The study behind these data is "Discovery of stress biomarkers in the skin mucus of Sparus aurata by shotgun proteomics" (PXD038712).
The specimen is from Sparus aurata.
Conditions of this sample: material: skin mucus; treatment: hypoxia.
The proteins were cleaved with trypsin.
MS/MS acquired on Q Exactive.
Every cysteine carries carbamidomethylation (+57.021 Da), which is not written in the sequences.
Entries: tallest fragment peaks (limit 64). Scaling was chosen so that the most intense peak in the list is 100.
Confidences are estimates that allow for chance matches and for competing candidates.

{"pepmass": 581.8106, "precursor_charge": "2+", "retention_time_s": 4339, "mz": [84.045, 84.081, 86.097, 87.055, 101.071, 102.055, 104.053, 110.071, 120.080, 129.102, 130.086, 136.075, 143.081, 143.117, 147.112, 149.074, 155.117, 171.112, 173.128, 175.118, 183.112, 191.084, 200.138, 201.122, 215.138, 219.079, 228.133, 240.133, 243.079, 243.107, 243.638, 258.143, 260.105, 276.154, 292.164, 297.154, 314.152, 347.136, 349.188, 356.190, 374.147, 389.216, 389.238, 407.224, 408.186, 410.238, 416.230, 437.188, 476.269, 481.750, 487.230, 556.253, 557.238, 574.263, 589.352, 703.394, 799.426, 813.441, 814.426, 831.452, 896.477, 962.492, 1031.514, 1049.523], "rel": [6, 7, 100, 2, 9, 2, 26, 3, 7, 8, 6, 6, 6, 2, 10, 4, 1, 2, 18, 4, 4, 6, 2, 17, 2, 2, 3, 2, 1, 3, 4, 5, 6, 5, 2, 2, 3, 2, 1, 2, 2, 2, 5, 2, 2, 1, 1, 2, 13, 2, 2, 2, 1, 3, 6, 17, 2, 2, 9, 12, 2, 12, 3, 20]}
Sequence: ISMQNLSLEK
Conf.: 99%
Runners-up: none in contention
PTMs: none | Molecular formula: C49H87N13O17S | Precursor error: +0.2 ppm | Explained intensity: 86% | Bonds covered: 9 of 9 | Protein match: Oxysterol-binding protein (LOC115575913, A0A671TXE6) | Position in protein: 300-309
Peak assignments:
mz,ion
147.11,y1
276.15,y2
389.24,y3
476.27,y4
589.35,y5
703.39,y6
831.45,y7
416.23,y7²⁺
962.49,y8
481.75,y8²⁺
1049.52,y9
201.12,b2
574.26,b5
129.10,y1-H2O
130.09,y1-NH3
258.14,y2-H2O
813.44,y7-H2O
814.43,y7-NH3
407.22,y7-H2O²⁺
1031.51,y9-H2O
183.11,b2-H2O
314.15,b3-H2O
556.25,b5-H2O
557.24,b5-NH3
173.13,a2
191.08,int SM-CO
200.14,int NL-CO
219.08,int SM
228.13,int NL
243.11,int QN
260.11,int MQ
347.14,int SMQ
356.19,int QNL
374.15,int MQN
487.23,int MQNL
84.05,imm. E-H2O
84.08,imm. K-NH3
86.10,imm. L/I
87.06,imm. N
101.07,imm. Q
102.06,imm. E
104.05,imm. M